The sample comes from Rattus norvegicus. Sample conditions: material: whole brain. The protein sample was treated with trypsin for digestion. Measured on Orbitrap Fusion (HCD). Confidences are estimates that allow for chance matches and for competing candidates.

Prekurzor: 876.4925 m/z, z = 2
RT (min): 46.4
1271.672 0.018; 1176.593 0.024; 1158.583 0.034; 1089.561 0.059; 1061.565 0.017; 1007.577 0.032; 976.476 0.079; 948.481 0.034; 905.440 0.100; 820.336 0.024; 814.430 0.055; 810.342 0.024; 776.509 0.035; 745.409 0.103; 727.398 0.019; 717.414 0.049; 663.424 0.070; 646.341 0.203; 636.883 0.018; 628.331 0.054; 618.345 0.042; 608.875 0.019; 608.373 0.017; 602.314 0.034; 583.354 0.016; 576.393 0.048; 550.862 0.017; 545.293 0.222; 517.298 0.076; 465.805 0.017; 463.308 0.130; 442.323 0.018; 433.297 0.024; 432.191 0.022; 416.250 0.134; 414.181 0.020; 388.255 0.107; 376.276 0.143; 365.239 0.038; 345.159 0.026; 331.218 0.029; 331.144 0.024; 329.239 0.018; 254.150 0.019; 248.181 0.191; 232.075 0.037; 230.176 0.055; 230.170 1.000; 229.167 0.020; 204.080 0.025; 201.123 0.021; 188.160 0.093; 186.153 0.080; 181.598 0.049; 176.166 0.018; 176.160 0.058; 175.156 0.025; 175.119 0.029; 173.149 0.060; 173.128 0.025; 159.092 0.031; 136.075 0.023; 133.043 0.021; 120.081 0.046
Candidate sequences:
  [TMT6plex]-WETVC[Carbamidomethyl]ALSISK[TMT6plex] - 99%
Modifications: a TMT 6/10/11-plex tag on the N-terminus, carbamidomethylation on C5 and a TMT 6/10/11-plex tag on K11
Formula: C73[13C]8H132N16[15N]2O22S
Precursor error: +0.6 ppm
Explained intensity: 73%
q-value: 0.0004
Measured neutral mass: 1750.970 Da
Order not shown by the fragments: none
Peak identities:
- 376.28: y1
- 463.31: y2
- 576.39: y3
- 663.42: y4
- 776.51: y5
- 1007.58: y7
- 416.25: b1
- 545.29: b2
- 646.34: b3
- 745.41: b4
- 905.44: b5
- 976.48: b6
- 1089.56: b7
- 1176.59: b8
- 628.33: b3-H2O
- 727.40: b4-H2O
- 1158.58: b8-H2O
- 1271.67: b9-H2O
- 388.26: a1
- 517.30: a2
- 618.35: a3
- 717.41: a4
- 948.48: a6
- 1061.57: a7
- 173.13: int(TV-CO)
- 201.12: int(TV)
- 204.08: int(C[Carbamidomethyl]A-CO)
- 232.08: int(C[Carbamidomethyl]A)
- 331.14: int(VC[Carbamidomethyl]A)
- 345.16: int(C[Carbamidomethyl]AL)
- 432.19: int(TVC[Carbamidomethyl]A)
- 133.04: immonium C(cam)
- 159.09: immonium W
- 230.17: tag ion